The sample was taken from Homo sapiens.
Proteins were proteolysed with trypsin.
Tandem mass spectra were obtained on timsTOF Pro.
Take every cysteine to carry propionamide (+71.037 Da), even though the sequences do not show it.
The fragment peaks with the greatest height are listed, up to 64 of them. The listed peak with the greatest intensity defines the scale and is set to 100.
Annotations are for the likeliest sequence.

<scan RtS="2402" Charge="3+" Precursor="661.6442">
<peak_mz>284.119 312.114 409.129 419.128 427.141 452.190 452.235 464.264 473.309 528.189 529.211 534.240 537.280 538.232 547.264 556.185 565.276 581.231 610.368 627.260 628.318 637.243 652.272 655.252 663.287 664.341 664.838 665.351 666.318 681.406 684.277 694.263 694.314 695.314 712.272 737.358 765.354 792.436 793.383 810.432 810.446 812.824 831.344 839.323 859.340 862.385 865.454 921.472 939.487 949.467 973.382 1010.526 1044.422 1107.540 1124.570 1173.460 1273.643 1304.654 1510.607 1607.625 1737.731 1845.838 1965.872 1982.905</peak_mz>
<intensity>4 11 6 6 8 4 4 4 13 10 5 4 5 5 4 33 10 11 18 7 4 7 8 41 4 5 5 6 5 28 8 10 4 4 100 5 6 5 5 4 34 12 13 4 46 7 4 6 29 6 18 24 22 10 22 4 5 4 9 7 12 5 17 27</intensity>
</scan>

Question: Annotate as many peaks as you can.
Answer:
m/z 712.272: b6
m/z 859.340: b7
m/z 655.252: b5
m/z 810.446: y7
m/z 556.185: b4
m/z 939.487: y8
m/z 681.406: y6
m/z 1982.905: parent
m/z 1010.526: y9
m/z 1124.570: y10
m/z 1044.422: b9
m/z 973.382: b8
m/z 610.368: y5
m/z 473.309: y4
m/z 831.344: a7
m/z 812.824: b14²⁺
m/z 1737.731: b15
m/z 312.114: b2
m/z 528.189: a4
m/z 1107.540: y10-NH3
m/z 694.263: b6-H2O
m/z 1510.607: b13
m/z 427.141: b3
m/z 684.277: a6
m/z 1607.625: b14-NH3
m/z 627.260: a5
m/z 637.243: b5-H2O
m/z 921.472: y8-H2O
m/z 409.129: b3-H2O
m/z 664.838: y12²⁺
m/z 792.436: y7-H2O
m/z 1845.838: y16
m/z 284.119: a2
m/z 464.264: internal-HNIV
m/z 452.190: internal-EAHN
m/z 1173.460: b10

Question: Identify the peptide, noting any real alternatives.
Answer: {"HCDEVGFNAEEAHNIVK": 0.99}

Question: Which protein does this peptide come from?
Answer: Dynein light chain Tctex-type 3 (DYNLT3, P51808), residues 7 to 23.

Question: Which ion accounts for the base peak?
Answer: Identity of m/z 712.272: b6 - the first 6 residues (HCDEVG), charge 1+.